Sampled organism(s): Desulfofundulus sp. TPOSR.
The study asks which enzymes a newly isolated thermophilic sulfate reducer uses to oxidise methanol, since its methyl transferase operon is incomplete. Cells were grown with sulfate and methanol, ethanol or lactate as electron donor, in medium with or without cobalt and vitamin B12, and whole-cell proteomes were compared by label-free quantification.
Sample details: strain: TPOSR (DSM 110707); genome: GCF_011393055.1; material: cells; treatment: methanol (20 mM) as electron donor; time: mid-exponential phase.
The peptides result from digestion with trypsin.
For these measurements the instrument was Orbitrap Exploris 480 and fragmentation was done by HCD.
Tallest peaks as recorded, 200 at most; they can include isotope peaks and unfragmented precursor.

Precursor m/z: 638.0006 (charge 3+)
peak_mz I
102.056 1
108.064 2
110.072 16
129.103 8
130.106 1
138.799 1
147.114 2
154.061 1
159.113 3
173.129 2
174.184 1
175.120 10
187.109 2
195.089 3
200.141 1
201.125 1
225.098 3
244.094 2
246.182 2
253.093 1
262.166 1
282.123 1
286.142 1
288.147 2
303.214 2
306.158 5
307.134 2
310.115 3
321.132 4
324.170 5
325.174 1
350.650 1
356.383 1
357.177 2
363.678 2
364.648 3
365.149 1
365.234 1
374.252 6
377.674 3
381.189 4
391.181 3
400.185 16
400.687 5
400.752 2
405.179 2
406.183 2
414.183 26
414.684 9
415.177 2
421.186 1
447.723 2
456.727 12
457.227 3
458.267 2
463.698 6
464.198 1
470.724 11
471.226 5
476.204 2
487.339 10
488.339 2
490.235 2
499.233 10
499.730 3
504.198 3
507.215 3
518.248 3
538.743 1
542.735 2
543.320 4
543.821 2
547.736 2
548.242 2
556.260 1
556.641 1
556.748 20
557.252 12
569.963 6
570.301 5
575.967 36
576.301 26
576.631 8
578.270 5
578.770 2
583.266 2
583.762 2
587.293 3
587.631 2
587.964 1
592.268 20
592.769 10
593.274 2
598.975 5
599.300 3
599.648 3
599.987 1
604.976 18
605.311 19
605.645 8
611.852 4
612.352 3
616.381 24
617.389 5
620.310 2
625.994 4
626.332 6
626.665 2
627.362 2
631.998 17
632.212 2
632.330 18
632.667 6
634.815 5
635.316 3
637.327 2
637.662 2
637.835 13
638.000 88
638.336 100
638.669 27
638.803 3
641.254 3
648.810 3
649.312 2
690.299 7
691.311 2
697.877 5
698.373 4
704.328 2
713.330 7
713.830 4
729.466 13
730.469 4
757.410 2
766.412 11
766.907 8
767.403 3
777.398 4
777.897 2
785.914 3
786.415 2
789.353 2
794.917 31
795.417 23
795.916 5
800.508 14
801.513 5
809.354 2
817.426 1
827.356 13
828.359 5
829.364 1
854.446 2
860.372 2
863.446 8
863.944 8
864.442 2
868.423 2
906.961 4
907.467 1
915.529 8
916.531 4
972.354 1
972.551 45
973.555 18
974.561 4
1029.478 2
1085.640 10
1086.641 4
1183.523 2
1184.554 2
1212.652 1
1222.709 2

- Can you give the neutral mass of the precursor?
  It comes to 1910.980 Da, via (m/z − 1.00728) × 3.

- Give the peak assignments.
  102.06: imm E, 110.07: imm H, 159.11: a2, 175.12: y1, 187.11: b2, 195.09: HG internal, 200.14: AK internal, 225.10: SH internal, 244.09: GDA internal, 253.09: DH internal, 282.12: SHG internal, 286.14: LGD internal, 303.21: y2, 306.16: b3-H2O, 310.12: HGD internal, 324.17: b3, 325.17: b3 M+1, 357.18: LGDA internal, 365.23: y6++, 374.25: y3, 381.19: b4, 400.75: y7++, 405.18: b8-H2O++, 414.18: b8++, 414.68: b8++ M+1, 458.27: y8++, 470.72: b9++, 471.23: b9++ M+1, 487.34: y4, 488.34: y4 M+1, 490.24: b10-H2O++, 499.23: b10++, 499.73: b10++ M+1, 518.25: b5, 543.32: y10++, 543.82: y10++ M+1, 556.75: b11++, 557.25: b11++ M+1, 575.97: y16+++, 576.30: y16+++ M+1, 576.63: y16+++ M+2, 583.27: b12-H2O++, 592.27: b12++, 592.77: b12++ M+1, 593.27: b12++ M+2, 604.98: y17+++, 605.31: y17+++ M+1, 605.65: y17+++ M+2, 611.85: y11++, 612.35: y11++ M+1, 616.38: y5, 617.39: y5 M+1, 632.00: prec-H2O+++, 632.33: prec-H2O+++ M+1, 632.67: prec-H2O+++ M+2, 638.00: prec+++, 638.34: prec+++ M+1, 638.67: prec+++ M+2, 648.81: b13++, 649.31: b13++ M+1, 690.30: b7, 697.88: y13++, 698.37: y13++ M+1, 704.33: b14-H2O++, 713.33: b14++, 713.83: b14++ M+1, 729.47: y6, 730.47: y6 M+1, 757.41: y14-H2O++, 766.41: y14++, 766.91: y14++ M+1, 767.40: y14++ M+2, 785.91: y15-H2O++, 786.42: y15-H2O++ M+1, 794.92: y15++, 795.42: y15++ M+1, 795.92: y15++ M+2, 800.51: y7, 801.51: y7 M+1, 809.35: b8-H2O, 827.36: b8, 828.36: b8 M+1, 829.36: b8 M+2, 854.45: y16-H2O++, 863.45: y16++, 863.94: y16++ M+1, 864.44: y16++ M+2, 906.96: y17++, 907.47: y17++ M+1, 915.53: y8, 916.53: y8 M+1, 972.55: y9, 973.56: y9 M+1, 974.56: y9 M+2, 1085.64: y10, 1086.64: y10 M+1, 1183.52: b12, 1222.71: y11

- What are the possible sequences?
  VSHGHGDHLGDAIEIAKR
Chance of being right: 99%